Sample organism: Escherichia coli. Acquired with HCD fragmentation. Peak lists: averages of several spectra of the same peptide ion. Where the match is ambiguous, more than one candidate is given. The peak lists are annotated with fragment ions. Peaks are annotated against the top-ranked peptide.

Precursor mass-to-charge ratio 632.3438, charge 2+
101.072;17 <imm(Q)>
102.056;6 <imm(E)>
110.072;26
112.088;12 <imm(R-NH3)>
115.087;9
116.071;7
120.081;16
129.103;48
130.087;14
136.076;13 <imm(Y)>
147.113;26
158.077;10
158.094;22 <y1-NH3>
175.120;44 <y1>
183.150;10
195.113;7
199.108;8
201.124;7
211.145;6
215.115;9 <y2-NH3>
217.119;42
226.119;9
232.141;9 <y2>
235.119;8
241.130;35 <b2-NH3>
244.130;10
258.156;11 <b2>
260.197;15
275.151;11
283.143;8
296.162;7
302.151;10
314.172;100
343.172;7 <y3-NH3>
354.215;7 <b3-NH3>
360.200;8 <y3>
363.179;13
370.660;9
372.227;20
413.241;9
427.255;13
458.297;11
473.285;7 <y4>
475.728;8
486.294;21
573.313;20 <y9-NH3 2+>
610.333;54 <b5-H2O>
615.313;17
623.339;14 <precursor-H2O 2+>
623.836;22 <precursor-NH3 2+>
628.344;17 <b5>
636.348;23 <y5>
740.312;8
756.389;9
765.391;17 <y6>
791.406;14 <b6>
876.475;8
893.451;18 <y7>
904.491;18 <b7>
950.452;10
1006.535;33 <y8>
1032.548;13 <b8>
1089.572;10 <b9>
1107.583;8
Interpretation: TRLQEYLQGR
Confidence in the match: 99%
Elemental formula: C54H90N18O17 | Monoisotopic mass: 1262.6731 Da | Intensity explained: 45% | Backbone bonds with an ion: 8 of 9 | From protein: Ribonuclease 3 (rnc, P0A7Y0) | Species: Escherichia coli | Residues whose order the peaks leave open: T1-R2